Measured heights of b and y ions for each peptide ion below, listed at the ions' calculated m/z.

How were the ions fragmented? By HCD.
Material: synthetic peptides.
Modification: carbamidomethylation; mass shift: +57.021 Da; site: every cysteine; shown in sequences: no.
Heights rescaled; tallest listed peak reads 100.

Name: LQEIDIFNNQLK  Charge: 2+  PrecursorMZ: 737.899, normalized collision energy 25
147.113 7 y1
242.150 100 b2
260.197 5 y2
371.193 69 b3
388.255 3 y3
484.277 14 b4
502.298 7 y4
599.304 16 b5
616.341 16 y5
681.357 7 y11^2
712.388 6 b6
763.410 38 y6
859.456 2 b7
876.494 14 y7
991.521 41 y8
1087.542 1 b9
1104.605 23 y9
1233.647 51 y10

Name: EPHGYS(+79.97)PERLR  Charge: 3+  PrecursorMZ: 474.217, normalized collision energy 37
175.119 54 y1
222.656 20 y3^2
227.103 5 b2
287.177 3 y4^2
288.203 17 y2
335.703 100 y5^2
364.162 3 b3
444.304 4 y3
670.399 17 y5

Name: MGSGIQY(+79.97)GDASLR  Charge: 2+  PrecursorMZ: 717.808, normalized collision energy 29
175.119 17 y1
189.069 10 b2
276.101 10 b3
288.203 8 y2
333.123 24 b4
375.235 16 y3
446.207 15 b5
446.272 33 y4
495.208 42 y8^2
551.750 24 y9^2
561.299 7 y5
574.265 8 b6
580.261 7 y10^2
618.321 64 y6
623.777 25 y11^2
652.288 21 y12^2
817.295 3 b7
861.350 100 y7
989.409 52 y8
1102.493 22 y9
1159.514 27 y10
1246.546 6 y11
1303.568 11 y12

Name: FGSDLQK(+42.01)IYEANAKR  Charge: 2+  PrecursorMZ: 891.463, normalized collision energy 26
175.119 17 y1
407.156 15 b4
488.294 8 y4
520.240 12 b5
559.331 26 y5
631.846 14 y10^2
648.299 13 b6
688.374 40 y6
745.902 7 y12^2
789.418 17 y13^2
817.928 17 y14^2
818.404 30 b7
851.437 100 y7
931.488 21 b8
964.521 71 y8
1094.552 5 b9
1134.627 63 y9
1223.594 5 b10
1262.685 35 y10
1375.769 4 y11

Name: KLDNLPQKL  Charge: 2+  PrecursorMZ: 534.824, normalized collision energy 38
132.102 28 y1
242.186 14 b2
260.197 100 y2
357.213 28 b3
388.255 7 y3
471.256 21 b4
485.308 97 y4
584.340 90 b5
598.392 10 y5
681.393 17 b6
712.435 7 y6
809.452 24 b7
827.462 21 y7
940.546 10 y8

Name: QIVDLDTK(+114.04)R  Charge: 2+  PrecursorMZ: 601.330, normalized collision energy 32
175.119 10 y1
242.150 18 b2
341.218 3 b3
373.711 3 y5^2
417.257 5 y2
431.225 3 y6^2
480.759 4 y7^2
518.305 34 y3
633.331 45 y4
746.416 48 y5
861.442 82 y6
960.511 100 y7
1073.595 6 y8

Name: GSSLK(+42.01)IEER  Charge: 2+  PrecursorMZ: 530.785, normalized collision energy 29
145.061 7 b2
175.119 9 y1
232.093 6 b3
304.162 22 y2
345.177 5 b4
358.701 20 y5^2
415.243 18 y6^2
433.204 42 y3
458.759 13 y7^2
502.275 3 y8^2
515.282 6 b5
546.288 96 y4
628.366 1 b6
716.394 100 y5
757.409 1 b7
829.478 26 y6
916.510 20 y7

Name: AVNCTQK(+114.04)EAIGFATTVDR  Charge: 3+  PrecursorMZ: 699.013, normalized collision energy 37
171.113 20 b2
175.119 46 y1
285.156 12 b3
290.146 5 y2
296.158 2 y5^2
389.214 9 y3
445.186 4 b4
490.262 13 y4
591.310 36 y5
662.347 42 y6
674.293 4 b6
809.415 27 y7
866.437 100 y8
979.521 23 y9
1050.558 19 y10
1116.510 3 b9
1179.600 15 y11